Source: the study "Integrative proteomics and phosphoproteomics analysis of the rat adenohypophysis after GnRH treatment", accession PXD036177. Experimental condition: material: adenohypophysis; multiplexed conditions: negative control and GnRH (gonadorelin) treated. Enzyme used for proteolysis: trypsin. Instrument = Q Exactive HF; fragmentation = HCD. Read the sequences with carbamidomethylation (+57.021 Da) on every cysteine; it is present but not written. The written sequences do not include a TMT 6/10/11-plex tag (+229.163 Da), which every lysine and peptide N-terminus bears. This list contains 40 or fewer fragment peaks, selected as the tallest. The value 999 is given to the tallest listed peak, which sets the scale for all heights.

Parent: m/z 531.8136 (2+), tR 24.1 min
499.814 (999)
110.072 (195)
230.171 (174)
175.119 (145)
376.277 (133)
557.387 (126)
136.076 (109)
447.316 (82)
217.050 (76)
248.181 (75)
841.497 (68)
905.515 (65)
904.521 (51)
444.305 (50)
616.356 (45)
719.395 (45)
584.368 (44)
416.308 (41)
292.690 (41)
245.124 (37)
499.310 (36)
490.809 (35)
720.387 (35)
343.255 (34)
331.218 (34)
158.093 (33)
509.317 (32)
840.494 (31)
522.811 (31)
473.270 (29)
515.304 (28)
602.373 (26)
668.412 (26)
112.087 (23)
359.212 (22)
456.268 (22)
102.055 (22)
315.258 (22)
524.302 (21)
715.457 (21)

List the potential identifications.
TILPM[Oxidation]SR
Reliability: 0.95

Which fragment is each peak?
m/z 112.09: imm(R-NH3)
m/z 158.09: y(1)-NH3+
m/z 175.12: y(1)+
m/z 230.17: intact tag
m/z 245.12: y(2)-NH3+
m/z 331.22: b(1)+
m/z 416.31: a(2)+
m/z 444.31: b(2)+
m/z 499.81: prec-CH4SO++
m/z 522.81: prec-H2O++
m/z 557.39: b(3)+
m/z 668.41: y(6)-CH4SO+

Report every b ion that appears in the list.
b1, b2 and b3.

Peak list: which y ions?
y1.